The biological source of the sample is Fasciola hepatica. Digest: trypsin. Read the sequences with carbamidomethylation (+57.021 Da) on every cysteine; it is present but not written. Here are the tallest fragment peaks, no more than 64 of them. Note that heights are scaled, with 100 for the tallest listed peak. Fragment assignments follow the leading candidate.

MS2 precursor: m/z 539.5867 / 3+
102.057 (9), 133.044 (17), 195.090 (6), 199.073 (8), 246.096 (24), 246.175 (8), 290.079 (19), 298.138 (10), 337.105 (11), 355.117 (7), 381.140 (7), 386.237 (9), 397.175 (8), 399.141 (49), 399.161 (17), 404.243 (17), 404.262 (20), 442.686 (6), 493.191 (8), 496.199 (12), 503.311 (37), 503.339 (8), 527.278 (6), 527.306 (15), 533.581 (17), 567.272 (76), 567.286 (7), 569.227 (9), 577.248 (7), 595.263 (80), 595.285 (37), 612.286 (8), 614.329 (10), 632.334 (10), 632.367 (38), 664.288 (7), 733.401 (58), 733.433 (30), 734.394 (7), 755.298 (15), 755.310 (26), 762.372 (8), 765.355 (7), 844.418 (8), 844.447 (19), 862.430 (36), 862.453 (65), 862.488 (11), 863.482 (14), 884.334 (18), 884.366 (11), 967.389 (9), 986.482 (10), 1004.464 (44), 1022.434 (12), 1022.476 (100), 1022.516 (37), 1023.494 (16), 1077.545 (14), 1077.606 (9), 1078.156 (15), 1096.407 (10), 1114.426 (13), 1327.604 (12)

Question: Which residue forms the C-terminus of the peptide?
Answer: Lysine (K).

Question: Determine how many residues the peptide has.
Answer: Its length is 14 residues.

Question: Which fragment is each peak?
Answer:
| m/z | ion |
|---|---|
| 246.175 | y2 +VK |
| 404.243 | y4 +GT |
| 503.311 | y5 +V |
| 632.367 | y6 +E |
| 733.401 | y7 +T |
| 862.453 | y8 +E |
| 1022.476 | y9 +C |
| 399.141 | b3 +HTC |
| 496.199 | b4 +P |
| 595.263 | b5 +V |
| 298.138 | b5²⁺ |
| 755.298 | b6 +C |
| 884.334 | b7 +E |
| 493.191 | b8²⁺ +T |
| 1114.426 | b9 +E |
| 386.237 | y4-H2O |
| 844.447 | y8-H2O |
| 1004.464 | y9-H2O |
| 381.140 | b3-H2O |
| 577.248 | b5-H2O |
| 967.389 | b8-H2O |
| 1096.407 | b9-H2O |
| 533.581 | p-H2O³⁺ |
| 290.079 | CE internal |
| 133.044 | C(cam) immonium |

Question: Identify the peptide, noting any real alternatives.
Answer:
1. HTCPVCETEVGTVK 99%

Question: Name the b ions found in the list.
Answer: b3, b4, b5, b6, b7, b8 and b9.

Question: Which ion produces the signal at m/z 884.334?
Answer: m/z 884.334 represents b7, namely the first 7 residues (HTCPVCE), charge 1+.